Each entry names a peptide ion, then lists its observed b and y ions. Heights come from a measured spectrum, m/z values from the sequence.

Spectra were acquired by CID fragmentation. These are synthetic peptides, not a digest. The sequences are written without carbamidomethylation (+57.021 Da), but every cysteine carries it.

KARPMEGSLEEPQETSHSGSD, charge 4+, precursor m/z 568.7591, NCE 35
178.62,1 b3²⁺
200.14,1 b2
221.08,1 y2
227.15,1 b4²⁺
238.46,1 b6³⁺
257.47,1 b7³⁺
278.10,1 y3
286.48,1 b8³⁺
295.11,1 y6²⁺
324.18,1 b9³⁺
356.24,1 b3
357.19,1 b6²⁺
365.13,3 y4
367.19,1 b10³⁺
410.16,3 y8²⁺
410.20,3 b11³⁺
429.22,1 b8²⁺
442.56,2 b12³⁺
453.29,1 b4
474.19,2 y9²⁺
485.76,18 b9²⁺
502.19,5 y5
522.72,24 y10²⁺
528.26,7 b14³⁺
550.28,15 b10²⁺
584.33,1 b5
587.24,1 y11²⁺
589.22,5 y6
590.95,1 b16³⁺
614.80,100 b11²⁺
636.64,17 b17³⁺
651.76,1 y12²⁺
663.33,4 b12²⁺
665.65,5 b18³⁺
684.65,13 b19³⁺
690.27,13 y7
691.63,6 y19³⁺
708.30,3 y13²⁺
713.38,1 b6
727.36,10 b13²⁺
770.40,1 b7
780.33,1 y15²⁺
791.88,2 b14²⁺
819.31,10 y8
842.40,1 b15²⁺
857.43,1 b8
910.37,1 y17²⁺
947.37,1 y9
954.45,1 b17²⁺
958.89,1 y18²⁺
970.51,1 b9
1026.48,1 b19²⁺
1044.42,1 y10
1072.46,1 y20²⁺
1099.56,1 b10
1173.47,1 y11
1228.60,1 b11

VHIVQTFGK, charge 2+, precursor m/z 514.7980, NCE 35
147.11,1 y1
204.13,2 y2
237.13,52 b2
339.70,1 b6²⁺
340.19,1 y6²⁺
350.22,29 b3
351.20,5 y3
413.23,1 b7²⁺
449.29,4 b4
452.25,4 y4
465.26,46 y8²⁺
577.35,3 b5
580.31,7 y5
678.39,2 b6
679.38,41 y6
792.46,100 y7
825.46,2 b7
882.48,2 b8
929.52,1 y8

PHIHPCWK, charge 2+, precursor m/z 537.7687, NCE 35
235.12,95 b2
243.13,1 b4²⁺
333.19,9 y2
348.20,41 b3
364.17,2 y5²⁺
371.68,3 b6²⁺
420.71,5 y6²⁺
464.72,12 b7²⁺
485.26,66 b4
489.24,68 y7²⁺
493.22,18 y3
582.31,3 b5
590.28,100 y4
727.33,59 y5
742.35,11 b6
840.42,75 y6
928.42,21 b7
977.48,5 y7

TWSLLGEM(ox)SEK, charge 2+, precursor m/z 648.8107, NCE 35
276.16,1 y2
288.13,30 b2
320.14,1 y5²⁺
363.19,5 y3
375.17,6 b3
405.19,1 y7²⁺
461.73,1 y8²⁺
488.25,6 b4
505.25,2 y9²⁺
510.22,7 y4
598.29,3 y10²⁺
601.33,20 b5
639.27,56 y5
658.36,1 b6
696.29,100 y6
787.40,2 b7
809.37,41 y7
922.46,15 y8
934.43,4 b8
1009.49,92 y9
1021.47,2 b9
1150.51,5 b10
1195.57,1 y10

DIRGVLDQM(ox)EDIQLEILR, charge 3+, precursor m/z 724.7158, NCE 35
229.12,1 b2
271.16,1 b5²⁺
288.20,22 y2
322.21,1 y5²⁺
385.21,11 b7²⁺
385.22,11 b3
386.24,7 y6²⁺
401.29,43 y3
442.78,9 y7²⁺
449.24,5 b8²⁺
500.30,3 y8²⁺
522.76,35 b9²⁺
530.33,80 y4
541.31,22 b5
564.82,5 y9²⁺
587.28,23 b10²⁺
638.33,29 y10²⁺
643.41,80 y5
644.80,74 b11²⁺
654.39,38 b6
701.34,88 b12²⁺
702.36,42 y11²⁺
759.88,22 y12²⁺
765.37,76 b13²⁺
769.42,24 b7
771.47,99 y6
816.42,22 y13²⁺
821.91,100 b14²⁺
884.56,24 y7
886.43,92 b15²⁺
894.46,12 y15²⁺
897.48,70 b8
942.97,77 b16²⁺
972.51,11 y16²⁺
999.51,88 b17²⁺
999.58,88 y8
1044.51,6 b9
1128.63,24 y9
1173.56,6 b10
1275.66,4 y10
1288.58,11 b11
1401.67,8 b12
1403.72,2 y11
1529.73,1 b13
1642.81,1 b14

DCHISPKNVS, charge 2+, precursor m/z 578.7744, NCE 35
205.12,1 y2
276.06,2 b2
307.12,1 b5²⁺
316.17,1 y6²⁺
319.16,1 y3
372.72,1 y7²⁺
413.12,13 b3
419.70,6 b7²⁺
441.25,20 y8²⁺
447.26,3 y4
521.26,17 y9²⁺
526.21,100 b4
526.25,100 b9²⁺
544.31,17 y5
613.24,23 b5
631.34,23 y6
710.29,2 b6
744.43,8 y7
838.39,9 b7
881.48,4 y8
952.43,2 b8
1041.51,1 y9
1051.50,1 b9

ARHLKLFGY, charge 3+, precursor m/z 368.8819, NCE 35
182.08,61 y1
183.11,9 b3²⁺
228.15,6 b2
239.10,14 y2
303.70,4 b5²⁺
360.24,100 b6²⁺
365.20,1 b3
386.17,2 y3
433.77,15 b7²⁺
439.25,4 y7²⁺
462.28,56 b8²⁺
478.29,20 b4
499.26,1 y4
517.30,1 y8²⁺
606.38,1 b5
627.35,7 y5
719.47,3 b6
740.43,1 y6

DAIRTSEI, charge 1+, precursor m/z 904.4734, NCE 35
300.16,1 b3
348.18,1 y3
449.22,1 y4
456.26,6 b4
557.30,2 b5
605.33,3 y5
644.34,3 b6
718.41,3 y6
773.38,26 b7
789.45,100 y7

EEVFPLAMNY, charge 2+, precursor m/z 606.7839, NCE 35
182.08,21 y1
259.09,1 b2
296.12,19 y2
358.16,13 b3
427.16,41 y3
498.20,26 y4
505.23,33 b4
602.28,1 b5
611.29,1 y5
708.34,100 y6
715.37,17 b6
786.40,70 b7
855.41,10 y7
917.44,32 b8
954.48,2 y8
1031.49,43 b9

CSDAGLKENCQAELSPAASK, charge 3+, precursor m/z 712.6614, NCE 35
234.14,21 y2
248.07,7 b2
280.66,1 y6²⁺
305.18,4 y3
337.20,9 y7²⁺
363.10,24 b3
376.22,2 y4
431.19,2 b8²⁺
434.13,15 b4
437.24,3 y9²⁺
473.27,47 y5
488.21,6 b9²⁺
491.16,6 b5
501.27,4 y10²⁺
560.30,95 y6
568.23,23 b10²⁺
581.28,35 y11²⁺
604.24,47 b6
632.26,49 b11²⁺
638.30,11 y12²⁺
667.78,60 b12²⁺
673.39,90 y7
732.30,51 b13²⁺
732.33,51 b7
766.87,65 y14²⁺
788.84,40 b14²⁺
802.43,100 y8
823.41,19 y15²⁺
832.36,28 b15²⁺
851.93,63 y16²⁺
861.38,12 b8
873.47,96 y9
887.44,56 y17²⁺
944.96,85 y18²⁺
951.92,6 b18²⁺
975.42,14 b9
988.47,11 y19²⁺
995.44,4 b19²⁺
1001.53,15 y10
1135.45,8 b10
1161.56,4 y11
1263.51,3 b11
1275.60,1 y12
1334.55,1 b12
1404.64,1 y13
1463.59,1 b13
1532.74,1 y14
1576.67,1 b14
1645.82,1 y15
1663.71,1 b15

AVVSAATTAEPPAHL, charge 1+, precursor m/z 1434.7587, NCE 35
428.25,1 b5
437.25,2 y4
499.29,1 b6
534.30,100 y5
600.34,1 b7
663.35,2 y6
701.38,1 b8
734.38,4 y7
772.42,1 b9
835.43,6 y8
901.46,5 b10
936.48,5 y9
998.52,1 b11
1007.52,3 y10
1078.55,3 y11
1095.57,1 b12
1165.58,4 y12
1166.61,2 b13
1264.65,3 y13
1303.66,29 b14
1363.72,1 y14

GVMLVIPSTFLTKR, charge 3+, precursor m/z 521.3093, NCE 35
157.10,4 b2
175.12,1 y1
202.63,1 y3²⁺
259.18,1 y4²⁺
288.14,21 b3
303.21,1 y2
383.23,1 y6²⁺
401.22,25 b4
404.26,1 y3
500.29,22 b5
517.35,1 y4
581.35,100 y10²⁺
613.37,4 b6
637.90,69 y11²⁺
664.41,1 y5
694.40,1 b13²⁺
710.43,1 b7
752.95,1 y13²⁺
765.46,1 y6
797.46,1 b8
852.49,1 y7
898.51,1 b9
949.55,1 y8
1045.58,1 b10
1062.63,1 y9
1161.70,1 y10